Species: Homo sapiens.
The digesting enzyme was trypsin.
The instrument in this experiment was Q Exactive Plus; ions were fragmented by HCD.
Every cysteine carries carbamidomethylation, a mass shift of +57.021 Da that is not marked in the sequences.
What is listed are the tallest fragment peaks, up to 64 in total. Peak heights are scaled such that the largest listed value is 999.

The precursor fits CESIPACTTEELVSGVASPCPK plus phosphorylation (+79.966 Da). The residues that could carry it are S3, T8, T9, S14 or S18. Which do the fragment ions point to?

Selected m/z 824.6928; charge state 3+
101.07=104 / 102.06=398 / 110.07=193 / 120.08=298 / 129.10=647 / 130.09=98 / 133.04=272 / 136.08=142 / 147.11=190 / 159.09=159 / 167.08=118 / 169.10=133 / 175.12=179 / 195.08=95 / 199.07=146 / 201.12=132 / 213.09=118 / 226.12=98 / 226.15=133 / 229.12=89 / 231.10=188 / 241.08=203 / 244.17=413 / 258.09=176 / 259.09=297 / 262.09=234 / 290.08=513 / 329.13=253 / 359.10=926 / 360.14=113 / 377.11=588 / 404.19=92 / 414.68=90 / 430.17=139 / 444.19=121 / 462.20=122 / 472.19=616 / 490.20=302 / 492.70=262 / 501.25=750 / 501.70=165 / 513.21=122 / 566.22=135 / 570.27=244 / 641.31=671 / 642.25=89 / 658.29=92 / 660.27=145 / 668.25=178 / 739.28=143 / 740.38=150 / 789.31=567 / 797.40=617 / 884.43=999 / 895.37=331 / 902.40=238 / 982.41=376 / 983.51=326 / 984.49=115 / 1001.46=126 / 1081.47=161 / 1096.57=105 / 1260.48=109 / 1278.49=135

Assigned site S18: CESIPACTTEELVSGVAS(ph)PCPK. On the basis of y5 at 668.25, y6 at 739.28 and y8 at 895.37, the site that fits is S18, not S14. Localization to S18 is in line with y5 at 668.25, y8 at 895.37 and y9 at 982.41; localization to T9 is not. Judged by y5 at 668.25, y8 at 895.37 and y9 at 982.41, the fit is to S18 and not to T8.

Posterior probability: 99%
Annotated peaks:
mz,ion
102.06,immonium E
129.10,y1-H2O
130.09,y1-NH3
133.04,a1
147.11,y1
169.10,int. PA
201.12,int. SI
213.09,int. TE-H2O
226.15,y2-H2O
231.10,int. TE
241.08,int. EE-H2O
244.17,y2
258.09,int. PC
259.09,int. EE
262.09,a2
290.08,b2
329.13,int. PAC
359.10,b3-H2O
360.14,int. TEE
377.11,b3
404.19,y3
462.20,a4
472.19,b4-H2O
490.20,b4
501.25,y4
570.27,y5-H3PO4
641.31,y6-H3PO4
658.29,b6
660.27,int. PACTTE
668.25,y5
739.28,y6
740.38,y7-H3PO4
797.40,y8-H3PO4
884.43,y9-H3PO4
895.37,y8
982.41,y9
1081.47,y10
1096.57,y11-H3PO4
1260.48,b11-H2O
1278.49,b11